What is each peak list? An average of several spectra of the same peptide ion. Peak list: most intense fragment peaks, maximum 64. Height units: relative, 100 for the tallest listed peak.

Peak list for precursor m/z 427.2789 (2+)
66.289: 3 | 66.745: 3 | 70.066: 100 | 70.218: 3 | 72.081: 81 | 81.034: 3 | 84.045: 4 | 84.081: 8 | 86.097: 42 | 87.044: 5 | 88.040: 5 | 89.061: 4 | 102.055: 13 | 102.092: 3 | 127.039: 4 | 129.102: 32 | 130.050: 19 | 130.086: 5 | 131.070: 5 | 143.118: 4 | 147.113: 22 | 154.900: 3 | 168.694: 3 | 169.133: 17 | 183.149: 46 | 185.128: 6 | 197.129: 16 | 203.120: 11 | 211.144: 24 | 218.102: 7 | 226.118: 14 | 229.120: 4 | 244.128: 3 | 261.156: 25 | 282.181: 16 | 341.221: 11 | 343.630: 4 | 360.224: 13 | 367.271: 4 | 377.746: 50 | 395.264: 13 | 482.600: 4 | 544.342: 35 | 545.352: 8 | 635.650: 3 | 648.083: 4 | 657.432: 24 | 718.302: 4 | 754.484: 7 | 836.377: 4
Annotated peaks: 70.066 (Imm-P), 72.081 (Imm-V), 84.081 (Imm-K-NH3), 86.097 (Imm-L/I), 129.102 (y(1)-H2O), 130.086 (y(1)-NH3), 147.113 (y(1)), 169.133 (a(2)), 183.149 (PL-CO internal), 185.128 (LA internal), 197.129 (b(2)), 211.144 (PL internal), 244.128 (y(2)-NH3), 261.156 (y(2)), 282.181 (PLA internal), 360.224 (y(3)), 377.746 (y(7)++), 395.264 (PLAI internal), 544.342 (y(5)), 545.352 (y(5) M+1), 657.432 (y(6)), 754.484 (y(7))
Shortlist: {"VPLAIVNK": "90%"}
PTMs: none
Chemical formula: C40H72N10O10
Explained intensity: 79%
Order not shown by the fragments: A4-I5

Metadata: The material is from Mus musculus. Fragmentation: HCD.